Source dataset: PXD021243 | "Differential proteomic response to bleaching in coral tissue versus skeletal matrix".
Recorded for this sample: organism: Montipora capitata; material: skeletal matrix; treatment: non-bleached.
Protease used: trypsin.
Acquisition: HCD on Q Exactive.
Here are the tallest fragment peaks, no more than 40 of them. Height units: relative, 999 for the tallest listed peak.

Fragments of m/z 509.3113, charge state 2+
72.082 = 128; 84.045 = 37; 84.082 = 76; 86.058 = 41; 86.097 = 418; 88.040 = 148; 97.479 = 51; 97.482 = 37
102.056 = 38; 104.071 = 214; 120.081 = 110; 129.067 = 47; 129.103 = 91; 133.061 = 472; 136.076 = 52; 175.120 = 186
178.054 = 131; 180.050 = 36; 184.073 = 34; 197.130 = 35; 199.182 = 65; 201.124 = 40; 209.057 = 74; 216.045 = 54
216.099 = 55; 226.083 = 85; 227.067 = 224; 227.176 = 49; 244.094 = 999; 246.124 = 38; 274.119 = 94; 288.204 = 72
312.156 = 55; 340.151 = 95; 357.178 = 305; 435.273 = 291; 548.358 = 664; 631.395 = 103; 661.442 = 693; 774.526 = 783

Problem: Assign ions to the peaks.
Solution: 175.120: y(1) +R, 288.204: y(2) +L, 435.273: y(3) +F, 548.358: y(4) +L, 661.442: y(5) +L, 774.526: y(6) +L, 244.094: b(2) +DQ, 357.178: b(3) +L, 226.083: b(2)-H2O, 227.067: b(2)-NH3, 340.151: b(3)-NH3, 88.040: a(1), 216.099: a(2), 199.182: internal LL-CO, 227.176: internal LL, 84.045: imm Q-NH3, 86.097: imm L/I, 120.081: imm F

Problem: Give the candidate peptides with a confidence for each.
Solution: DQLLLFLR, probability 0.99

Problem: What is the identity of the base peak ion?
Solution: It is b(2) at m/z 244.094: the first 2 residues (DQ), charge 1+.

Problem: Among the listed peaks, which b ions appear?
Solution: b2 and b3.